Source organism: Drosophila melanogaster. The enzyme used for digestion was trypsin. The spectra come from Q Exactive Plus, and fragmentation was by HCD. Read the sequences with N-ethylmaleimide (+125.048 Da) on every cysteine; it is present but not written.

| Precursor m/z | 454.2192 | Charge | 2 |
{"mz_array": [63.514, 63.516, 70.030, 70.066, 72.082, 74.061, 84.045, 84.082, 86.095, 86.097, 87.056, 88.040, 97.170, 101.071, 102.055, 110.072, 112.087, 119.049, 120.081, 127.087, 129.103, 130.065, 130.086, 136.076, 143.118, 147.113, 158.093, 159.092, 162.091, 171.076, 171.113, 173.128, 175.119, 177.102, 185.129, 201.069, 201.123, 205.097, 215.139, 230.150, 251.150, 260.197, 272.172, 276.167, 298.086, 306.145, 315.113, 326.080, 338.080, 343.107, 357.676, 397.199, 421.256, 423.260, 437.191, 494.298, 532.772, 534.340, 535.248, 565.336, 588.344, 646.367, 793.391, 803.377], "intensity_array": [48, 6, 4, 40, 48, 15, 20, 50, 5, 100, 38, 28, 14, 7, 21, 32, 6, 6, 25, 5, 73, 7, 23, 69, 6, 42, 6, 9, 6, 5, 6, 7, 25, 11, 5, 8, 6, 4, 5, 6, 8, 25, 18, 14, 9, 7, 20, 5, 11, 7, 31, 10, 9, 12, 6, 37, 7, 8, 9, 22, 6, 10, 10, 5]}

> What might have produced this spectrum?
NCAAYLK
ID confidence: 0.99
Next best: none

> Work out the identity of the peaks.
147.11: y1, 260.20: y2, 423.26: y3, 494.30: y4, 565.34: y5, 793.39: y6, 397.20: y6(2+), 343.11: b2, 129.10: y1-18, 130.09: y1-17, 326.08: b2-17, 87.06: a1, 315.11: a2, 306.15: internal AAY, 84.08: immonium K-17, 86.10: immonium L/I, 136.08: immonium Y

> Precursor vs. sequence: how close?
The error is -3.4 ppm relative to the theoretical m/z of 454.2207.

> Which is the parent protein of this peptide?
Myosin heavy chain, non-muscle (zip, Q99323), residues 906 to 912 (other genes whose proteins hold it: 1).

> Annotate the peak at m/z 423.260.
m/z 423.260 is due to y3, that is, the last 3 residues (YLK), charge 1+.